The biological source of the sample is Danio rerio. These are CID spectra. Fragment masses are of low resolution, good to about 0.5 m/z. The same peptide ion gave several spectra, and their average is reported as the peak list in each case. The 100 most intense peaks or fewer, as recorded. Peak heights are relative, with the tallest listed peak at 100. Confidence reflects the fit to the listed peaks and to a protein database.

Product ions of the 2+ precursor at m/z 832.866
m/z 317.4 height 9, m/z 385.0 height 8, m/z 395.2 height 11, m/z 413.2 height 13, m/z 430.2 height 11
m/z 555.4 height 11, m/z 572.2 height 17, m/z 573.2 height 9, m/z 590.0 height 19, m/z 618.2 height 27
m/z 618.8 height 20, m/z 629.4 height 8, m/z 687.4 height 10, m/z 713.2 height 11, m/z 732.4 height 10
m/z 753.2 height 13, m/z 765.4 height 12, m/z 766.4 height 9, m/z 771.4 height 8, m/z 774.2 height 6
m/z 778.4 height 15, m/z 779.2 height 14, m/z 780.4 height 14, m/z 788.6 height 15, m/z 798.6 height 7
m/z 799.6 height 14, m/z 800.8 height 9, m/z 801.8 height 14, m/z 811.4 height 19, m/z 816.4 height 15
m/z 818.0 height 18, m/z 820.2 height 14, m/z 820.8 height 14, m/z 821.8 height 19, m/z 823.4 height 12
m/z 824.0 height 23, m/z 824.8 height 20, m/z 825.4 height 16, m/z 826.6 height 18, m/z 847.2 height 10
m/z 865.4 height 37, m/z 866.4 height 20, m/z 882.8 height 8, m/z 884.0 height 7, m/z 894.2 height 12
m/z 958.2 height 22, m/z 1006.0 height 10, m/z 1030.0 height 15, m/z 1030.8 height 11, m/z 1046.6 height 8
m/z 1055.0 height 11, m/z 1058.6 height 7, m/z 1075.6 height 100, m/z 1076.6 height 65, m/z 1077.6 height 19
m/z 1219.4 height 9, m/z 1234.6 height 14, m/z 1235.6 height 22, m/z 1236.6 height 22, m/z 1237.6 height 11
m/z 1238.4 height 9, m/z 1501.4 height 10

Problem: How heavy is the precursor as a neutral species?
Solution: 1663.717 Da [(m/z − 1.00728) × 2].

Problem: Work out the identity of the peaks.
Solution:
413.2  b4-NH3
430.2  b4
572.2  b5-H2O
687.4  b6
732.4  y12^2
778.4  y6
824.0  precursor-H2O^2
865.4  y7
866.4  y7 iso1
1058.6  y9-NH3
1075.6  y9
1076.6  y9 iso1
1235.6  y10

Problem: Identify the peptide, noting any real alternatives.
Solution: SNDLC[+57.0215]PLSC[+57.0215]EDLNK
Match confidence: 99%
Close rivals: none found

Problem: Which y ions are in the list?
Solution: y6, y7, y9, y10 and y12.

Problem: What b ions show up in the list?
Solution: b4 and b6.